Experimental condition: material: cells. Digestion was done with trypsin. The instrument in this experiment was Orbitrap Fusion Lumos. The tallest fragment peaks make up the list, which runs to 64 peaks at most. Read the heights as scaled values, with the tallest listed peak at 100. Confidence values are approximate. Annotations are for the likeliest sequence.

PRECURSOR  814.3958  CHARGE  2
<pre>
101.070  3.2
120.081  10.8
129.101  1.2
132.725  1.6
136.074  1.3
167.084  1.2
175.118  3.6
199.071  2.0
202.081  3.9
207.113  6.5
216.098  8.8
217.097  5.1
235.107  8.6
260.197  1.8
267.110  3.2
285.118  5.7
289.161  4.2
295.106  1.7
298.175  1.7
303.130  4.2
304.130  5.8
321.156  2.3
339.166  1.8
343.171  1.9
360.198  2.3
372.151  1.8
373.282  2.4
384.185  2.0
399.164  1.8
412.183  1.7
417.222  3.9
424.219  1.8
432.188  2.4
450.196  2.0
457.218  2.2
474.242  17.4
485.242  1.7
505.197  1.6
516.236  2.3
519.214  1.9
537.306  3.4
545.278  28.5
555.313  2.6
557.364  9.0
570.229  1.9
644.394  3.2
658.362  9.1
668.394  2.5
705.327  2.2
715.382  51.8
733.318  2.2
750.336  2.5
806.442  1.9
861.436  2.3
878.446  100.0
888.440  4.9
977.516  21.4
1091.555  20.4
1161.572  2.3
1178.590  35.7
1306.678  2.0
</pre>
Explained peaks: 175.118 = y1+, 289.161 = y3+, 360.198 = y4+, 417.222 = y5+, 474.242 = y6+, 545.278 = y7+, 658.362 = y8+, 715.382 = y9+, 878.446 = y10+, 977.516 = y11+, 1091.555 = y12+, 1178.590 = y13+, 235.107 = b2+, 450.196 = b4+, 750.336 = b7+, 343.171 = y4-NH3+, 457.218 = y6-NH3+, 1161.572 = y13-NH3+, 217.097 = b2-H2O+, 304.130 = b3-H2O+, 432.188 = b4-H2O+, 519.214 = b5-H2O+, 733.318 = b7-NH3+, 207.113 = a2+, 202.081 = internal SN, 216.098 = internal SQ, 285.118 = internal SSQ-H2O, 303.130 = internal SSQ, 101.070 = imm(Q), 120.081 = imm(F), 136.074 = imm(Y)
ID: FSSQSNVYGLAGGAGGR - 99%
Chemical formula: C69H106N22O24; Precursor error: +1.2 ppm; Explained intensity: 84%; Bonds covered: 13 of 16; Observed mass: 1626.777 Da